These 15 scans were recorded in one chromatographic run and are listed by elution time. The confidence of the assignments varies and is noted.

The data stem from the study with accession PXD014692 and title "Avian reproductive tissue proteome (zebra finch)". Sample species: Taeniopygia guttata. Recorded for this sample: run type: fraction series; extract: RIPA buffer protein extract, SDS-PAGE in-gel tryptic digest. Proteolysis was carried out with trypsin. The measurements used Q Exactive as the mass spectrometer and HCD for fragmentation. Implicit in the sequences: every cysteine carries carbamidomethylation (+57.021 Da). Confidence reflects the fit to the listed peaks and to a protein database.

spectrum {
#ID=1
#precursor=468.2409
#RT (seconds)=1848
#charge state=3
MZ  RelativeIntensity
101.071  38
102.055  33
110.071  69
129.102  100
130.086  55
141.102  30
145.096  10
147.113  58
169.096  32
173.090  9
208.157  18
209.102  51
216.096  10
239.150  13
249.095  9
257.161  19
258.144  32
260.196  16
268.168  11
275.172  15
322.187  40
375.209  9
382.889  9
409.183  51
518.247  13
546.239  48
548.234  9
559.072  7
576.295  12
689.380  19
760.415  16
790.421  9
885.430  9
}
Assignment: (ac)-THQHPALTAEQK
Posterior probability: 98%
Chemical formula: C60H95N19O20 | Backbone bonds with an ion: 7 of 11
Interpreted peaks:
129.10,y1-H2O
110.07,Imm-H
147.11,y1
130.09,y1-NH3
409.18,b3
546.24,b4
101.07,Imm-Q
102.06,Imm-E
169.10,internal PA
258.14,y2-NH3
141.10,internal PA-CO
689.38,y6
257.16,y2-H2O
760.42,y7
275.17,y2
518.25,a4
576.30,y5
145.10,internal TA-CO
173.09,internal TA

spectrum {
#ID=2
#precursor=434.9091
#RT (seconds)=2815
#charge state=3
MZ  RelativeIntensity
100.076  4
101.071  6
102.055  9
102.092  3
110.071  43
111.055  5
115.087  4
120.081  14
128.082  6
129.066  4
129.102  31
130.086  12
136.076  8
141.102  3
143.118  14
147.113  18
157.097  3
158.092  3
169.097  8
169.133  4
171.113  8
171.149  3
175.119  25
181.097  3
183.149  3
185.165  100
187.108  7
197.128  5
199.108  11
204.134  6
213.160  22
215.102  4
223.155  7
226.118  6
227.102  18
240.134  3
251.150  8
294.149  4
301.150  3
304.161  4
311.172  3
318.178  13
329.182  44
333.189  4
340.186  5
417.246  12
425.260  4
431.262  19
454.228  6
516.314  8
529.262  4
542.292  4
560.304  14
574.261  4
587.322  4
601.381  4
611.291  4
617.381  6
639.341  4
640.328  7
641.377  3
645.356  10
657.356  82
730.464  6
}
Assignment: KPLM(ox)TAEVLER
Posterior probability: 90%
Chemical formula: C56H99N15O18S | Backbone bonds with an ion: 6 of 10
Interpreted peaks:
175.12,y1
417.25,y3
645.36,y5
102.06,Imm-E
516.31,y4
587.32,b5
304.16,y2
158.09,y1-NH3
Likely also present: VIPELNGK [z=2] - y1 147.11, y2 204.13, b2 213.16, y3 318.18, y4 431.26, y5 560.30, y6 657.36

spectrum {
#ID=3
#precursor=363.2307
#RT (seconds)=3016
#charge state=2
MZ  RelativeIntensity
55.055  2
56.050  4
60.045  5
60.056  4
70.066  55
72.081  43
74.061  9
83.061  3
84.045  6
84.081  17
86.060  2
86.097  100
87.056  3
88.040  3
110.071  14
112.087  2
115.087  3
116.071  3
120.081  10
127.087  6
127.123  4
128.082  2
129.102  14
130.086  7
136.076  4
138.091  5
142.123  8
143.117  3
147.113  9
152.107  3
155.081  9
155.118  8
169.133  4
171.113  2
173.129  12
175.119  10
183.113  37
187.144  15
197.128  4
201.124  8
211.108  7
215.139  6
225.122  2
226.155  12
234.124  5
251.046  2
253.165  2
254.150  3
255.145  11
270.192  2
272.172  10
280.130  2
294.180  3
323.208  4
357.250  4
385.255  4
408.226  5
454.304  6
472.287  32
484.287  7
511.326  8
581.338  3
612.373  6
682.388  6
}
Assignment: LTGPPKL
Posterior probability: 45%
Other candidates: TLIGPPK, probability 15%
Interpreted peaks for the first candidate:
86.10,Imm-L/I
70.07,Imm-P
84.08,Imm-K-NH3
187.14,a2
74.06,Imm-T
511.33,y5
612.37,y6
215.14,b2
454.30,y4
323.21,internal PPK
357.25,y3
197.13,b2-H2O
254.15,b3-H2O

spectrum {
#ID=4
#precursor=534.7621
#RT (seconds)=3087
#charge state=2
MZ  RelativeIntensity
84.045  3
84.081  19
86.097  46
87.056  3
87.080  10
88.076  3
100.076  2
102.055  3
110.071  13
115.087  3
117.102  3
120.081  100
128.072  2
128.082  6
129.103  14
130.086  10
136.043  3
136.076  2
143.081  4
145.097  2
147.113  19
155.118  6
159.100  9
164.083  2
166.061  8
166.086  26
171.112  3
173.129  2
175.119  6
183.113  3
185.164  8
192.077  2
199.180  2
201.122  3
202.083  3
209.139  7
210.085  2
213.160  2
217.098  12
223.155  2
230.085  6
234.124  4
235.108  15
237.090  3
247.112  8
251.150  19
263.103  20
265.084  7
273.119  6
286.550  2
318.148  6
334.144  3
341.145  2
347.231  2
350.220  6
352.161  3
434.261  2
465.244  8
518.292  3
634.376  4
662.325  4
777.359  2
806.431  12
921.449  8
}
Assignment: FDGDVTSSLK
Posterior probability: 80%
Interpreted peaks:
120.08,Imm-F
86.10,Imm-L/I
263.10,b2
84.08,Imm-K-NH3
147.11,y1
235.11,a2
129.10,y1-H2O
806.43,y8
130.09,y1-NH3
921.45,y9
634.38,y6
201.12,internal VT
183.11,internal VT-H2O
173.13,internal VT-CO
434.26,y4
347.23,y3

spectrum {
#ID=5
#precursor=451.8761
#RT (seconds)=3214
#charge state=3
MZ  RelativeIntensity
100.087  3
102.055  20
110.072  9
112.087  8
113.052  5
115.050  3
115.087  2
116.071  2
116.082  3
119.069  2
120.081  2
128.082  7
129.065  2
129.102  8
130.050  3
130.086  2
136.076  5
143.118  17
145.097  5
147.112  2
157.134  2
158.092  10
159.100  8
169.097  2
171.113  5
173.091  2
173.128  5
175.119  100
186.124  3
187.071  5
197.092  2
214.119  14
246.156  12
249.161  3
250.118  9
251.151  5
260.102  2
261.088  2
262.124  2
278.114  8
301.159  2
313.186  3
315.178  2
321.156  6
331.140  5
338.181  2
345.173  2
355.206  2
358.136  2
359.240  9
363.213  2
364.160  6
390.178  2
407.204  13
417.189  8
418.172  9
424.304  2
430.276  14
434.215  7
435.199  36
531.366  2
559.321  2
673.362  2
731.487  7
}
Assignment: no reliable match

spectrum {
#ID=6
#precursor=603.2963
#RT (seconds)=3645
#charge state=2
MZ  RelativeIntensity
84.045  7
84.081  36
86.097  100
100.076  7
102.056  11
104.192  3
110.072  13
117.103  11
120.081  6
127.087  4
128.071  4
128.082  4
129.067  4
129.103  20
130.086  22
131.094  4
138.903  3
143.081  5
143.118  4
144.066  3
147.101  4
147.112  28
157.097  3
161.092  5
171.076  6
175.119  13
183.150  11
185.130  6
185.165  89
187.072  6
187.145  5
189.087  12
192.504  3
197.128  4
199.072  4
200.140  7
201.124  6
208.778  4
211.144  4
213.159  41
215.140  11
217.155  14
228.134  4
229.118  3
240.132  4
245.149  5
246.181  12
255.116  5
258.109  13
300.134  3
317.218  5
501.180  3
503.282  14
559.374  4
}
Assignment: not identified

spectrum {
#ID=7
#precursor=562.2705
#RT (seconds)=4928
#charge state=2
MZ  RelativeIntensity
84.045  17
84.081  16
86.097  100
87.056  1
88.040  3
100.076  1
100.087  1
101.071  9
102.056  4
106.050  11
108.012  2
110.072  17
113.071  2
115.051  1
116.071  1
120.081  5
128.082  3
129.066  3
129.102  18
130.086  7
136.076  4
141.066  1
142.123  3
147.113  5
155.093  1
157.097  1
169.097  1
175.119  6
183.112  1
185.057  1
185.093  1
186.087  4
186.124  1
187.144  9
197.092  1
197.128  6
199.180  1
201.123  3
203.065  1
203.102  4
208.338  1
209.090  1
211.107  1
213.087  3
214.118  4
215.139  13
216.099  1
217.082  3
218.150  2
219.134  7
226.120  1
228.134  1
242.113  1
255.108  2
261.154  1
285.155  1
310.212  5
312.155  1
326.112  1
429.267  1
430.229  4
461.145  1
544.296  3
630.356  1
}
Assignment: unassigned

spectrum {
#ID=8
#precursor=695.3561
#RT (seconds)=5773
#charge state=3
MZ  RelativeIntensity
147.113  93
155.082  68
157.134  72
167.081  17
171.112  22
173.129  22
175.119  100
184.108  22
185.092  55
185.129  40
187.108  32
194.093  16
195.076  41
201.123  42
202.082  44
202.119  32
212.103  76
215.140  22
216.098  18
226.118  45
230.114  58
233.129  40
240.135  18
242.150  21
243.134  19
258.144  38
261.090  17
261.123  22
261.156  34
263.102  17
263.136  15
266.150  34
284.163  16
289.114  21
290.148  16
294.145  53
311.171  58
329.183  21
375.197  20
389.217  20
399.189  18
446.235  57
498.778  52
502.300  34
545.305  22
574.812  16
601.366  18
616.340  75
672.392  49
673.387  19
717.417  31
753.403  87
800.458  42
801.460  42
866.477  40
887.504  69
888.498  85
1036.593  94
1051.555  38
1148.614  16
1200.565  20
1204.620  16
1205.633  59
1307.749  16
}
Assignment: QTVSNSCGTIGLIHAVANNK
Posterior probability: 99%
Chemical formula: C86H146N28O30S | Backbone bonds with an ion: 12 of 19
Interpreted peaks:
1036.59,y10
147.11,y1
753.40,y7
212.10,b2-H2O
616.34,y6
311.17,b3-H2O
230.11,b2
446.24,y4
866.48,y8
261.16,y2
202.12,a2
545.31,y5
329.18,b3
289.11,internal SNS
242.15,internal AVA
375.20,y3
1200.57,b12-H2O
399.19,b4-NH3
1307.75,y13

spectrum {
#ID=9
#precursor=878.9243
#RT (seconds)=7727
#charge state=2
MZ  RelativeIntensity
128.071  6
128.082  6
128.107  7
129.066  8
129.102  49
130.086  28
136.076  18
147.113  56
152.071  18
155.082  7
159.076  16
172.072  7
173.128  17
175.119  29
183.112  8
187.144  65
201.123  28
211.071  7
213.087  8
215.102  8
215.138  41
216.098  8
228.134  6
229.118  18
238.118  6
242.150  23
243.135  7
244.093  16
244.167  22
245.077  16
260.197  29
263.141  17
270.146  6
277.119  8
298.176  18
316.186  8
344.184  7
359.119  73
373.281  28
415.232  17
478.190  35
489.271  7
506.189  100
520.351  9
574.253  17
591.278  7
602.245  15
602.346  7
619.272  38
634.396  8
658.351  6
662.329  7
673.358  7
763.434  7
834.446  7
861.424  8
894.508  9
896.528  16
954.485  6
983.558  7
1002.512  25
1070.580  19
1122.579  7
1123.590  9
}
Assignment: no peptide assigned

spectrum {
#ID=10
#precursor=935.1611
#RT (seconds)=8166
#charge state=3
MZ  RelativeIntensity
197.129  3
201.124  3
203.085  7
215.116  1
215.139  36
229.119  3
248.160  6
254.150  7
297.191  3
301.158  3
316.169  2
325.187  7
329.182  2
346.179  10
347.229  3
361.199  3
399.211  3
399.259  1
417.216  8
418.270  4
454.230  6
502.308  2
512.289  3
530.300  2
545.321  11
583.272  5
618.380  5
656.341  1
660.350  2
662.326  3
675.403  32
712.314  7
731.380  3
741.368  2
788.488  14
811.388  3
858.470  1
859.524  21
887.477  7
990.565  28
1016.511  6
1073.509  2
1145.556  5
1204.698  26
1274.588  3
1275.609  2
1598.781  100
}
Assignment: no confident match

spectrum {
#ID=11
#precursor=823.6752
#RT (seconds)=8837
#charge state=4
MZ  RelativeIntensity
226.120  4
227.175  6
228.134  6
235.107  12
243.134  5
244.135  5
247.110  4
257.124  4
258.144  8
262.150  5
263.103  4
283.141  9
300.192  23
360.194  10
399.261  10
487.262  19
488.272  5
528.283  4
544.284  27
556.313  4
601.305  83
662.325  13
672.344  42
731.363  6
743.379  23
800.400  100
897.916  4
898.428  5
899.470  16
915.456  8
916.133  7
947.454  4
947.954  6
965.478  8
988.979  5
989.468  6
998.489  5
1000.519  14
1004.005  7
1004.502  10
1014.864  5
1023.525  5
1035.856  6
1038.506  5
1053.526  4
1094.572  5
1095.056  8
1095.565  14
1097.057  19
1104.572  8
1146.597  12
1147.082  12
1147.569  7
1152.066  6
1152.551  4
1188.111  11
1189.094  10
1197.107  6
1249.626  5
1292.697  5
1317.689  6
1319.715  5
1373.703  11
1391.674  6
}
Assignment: SVLVM(ox)PPHIAAERPLTGDYEVTVGAAGGPGASR
Posterior probability: 90%
Chemical formula: C143H231N41O46S | Backbone bonds with an ion: 15 of 32
Interpreted peaks:
800.40,y10
601.31,y7
672.34,y8
544.28,y6
743.38,y9
300.19,b3
1097.06,b20++
487.26,y5
899.47,y11
1000.52,y12
1146.60,b21++
1188.11,b22-H2O++
1373.70,y28++
399.26,b4
360.19,internal LVM(ox)
283.14,internal AGGP
258.14,internal TVG
916.13,y28+++
1035.86,y31+++
1197.11,b22++
228.13,internal VGA
1391.67,y15
244.14,y5++
262.15,y2
1023.53,b19-H2O++
247.11,internal VM(ox)
257.12,internal GAAG
528.28,b5-H2O
226.12,internal PGA

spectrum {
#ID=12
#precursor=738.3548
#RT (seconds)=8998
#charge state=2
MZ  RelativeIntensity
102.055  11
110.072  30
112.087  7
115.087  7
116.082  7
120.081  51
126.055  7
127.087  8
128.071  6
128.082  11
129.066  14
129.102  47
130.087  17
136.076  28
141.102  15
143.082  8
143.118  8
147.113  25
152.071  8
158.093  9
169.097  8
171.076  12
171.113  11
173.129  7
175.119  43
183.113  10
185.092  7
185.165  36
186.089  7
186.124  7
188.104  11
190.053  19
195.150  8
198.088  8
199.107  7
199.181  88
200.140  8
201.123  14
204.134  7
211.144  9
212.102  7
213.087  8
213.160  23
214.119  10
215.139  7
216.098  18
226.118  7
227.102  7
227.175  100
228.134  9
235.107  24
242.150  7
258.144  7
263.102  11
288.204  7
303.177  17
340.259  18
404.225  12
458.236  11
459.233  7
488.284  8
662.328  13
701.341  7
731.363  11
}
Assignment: not identified

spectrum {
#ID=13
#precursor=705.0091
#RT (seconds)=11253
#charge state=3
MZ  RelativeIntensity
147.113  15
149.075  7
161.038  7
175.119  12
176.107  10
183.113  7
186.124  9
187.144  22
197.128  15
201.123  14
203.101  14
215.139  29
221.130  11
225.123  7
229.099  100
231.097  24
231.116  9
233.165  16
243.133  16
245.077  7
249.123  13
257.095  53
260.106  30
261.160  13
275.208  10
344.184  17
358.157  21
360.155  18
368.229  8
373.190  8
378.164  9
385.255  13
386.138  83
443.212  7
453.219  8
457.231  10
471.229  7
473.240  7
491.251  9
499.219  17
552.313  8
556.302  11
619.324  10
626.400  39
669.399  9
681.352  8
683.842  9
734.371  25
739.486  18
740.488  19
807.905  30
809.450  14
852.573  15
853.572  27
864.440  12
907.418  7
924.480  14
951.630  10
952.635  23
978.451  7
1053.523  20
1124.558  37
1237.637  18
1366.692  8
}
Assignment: unidentified

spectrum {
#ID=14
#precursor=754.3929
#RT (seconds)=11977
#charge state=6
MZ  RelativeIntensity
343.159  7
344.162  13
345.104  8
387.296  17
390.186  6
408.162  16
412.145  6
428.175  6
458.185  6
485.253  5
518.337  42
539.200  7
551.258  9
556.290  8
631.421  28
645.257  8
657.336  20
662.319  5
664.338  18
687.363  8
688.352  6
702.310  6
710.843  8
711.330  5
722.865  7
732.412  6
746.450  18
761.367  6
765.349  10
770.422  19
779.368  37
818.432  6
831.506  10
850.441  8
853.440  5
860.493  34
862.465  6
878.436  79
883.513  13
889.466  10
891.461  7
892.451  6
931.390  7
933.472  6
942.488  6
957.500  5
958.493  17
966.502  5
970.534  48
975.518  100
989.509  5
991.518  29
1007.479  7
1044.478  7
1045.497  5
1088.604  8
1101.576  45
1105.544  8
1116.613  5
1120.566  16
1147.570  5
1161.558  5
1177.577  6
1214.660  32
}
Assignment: no reliable match

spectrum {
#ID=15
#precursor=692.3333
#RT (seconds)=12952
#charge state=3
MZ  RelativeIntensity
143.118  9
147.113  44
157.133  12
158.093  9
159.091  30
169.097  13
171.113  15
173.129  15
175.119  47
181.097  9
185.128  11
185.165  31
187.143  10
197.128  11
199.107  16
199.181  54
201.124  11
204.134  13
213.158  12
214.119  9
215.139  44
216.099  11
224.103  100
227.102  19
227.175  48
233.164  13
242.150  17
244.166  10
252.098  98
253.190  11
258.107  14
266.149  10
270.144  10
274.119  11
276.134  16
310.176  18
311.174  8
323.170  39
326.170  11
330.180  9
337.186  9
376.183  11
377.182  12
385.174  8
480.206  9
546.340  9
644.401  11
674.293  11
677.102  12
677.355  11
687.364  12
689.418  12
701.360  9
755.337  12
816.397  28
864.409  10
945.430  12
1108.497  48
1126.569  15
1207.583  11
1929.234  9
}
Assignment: no peptide assigned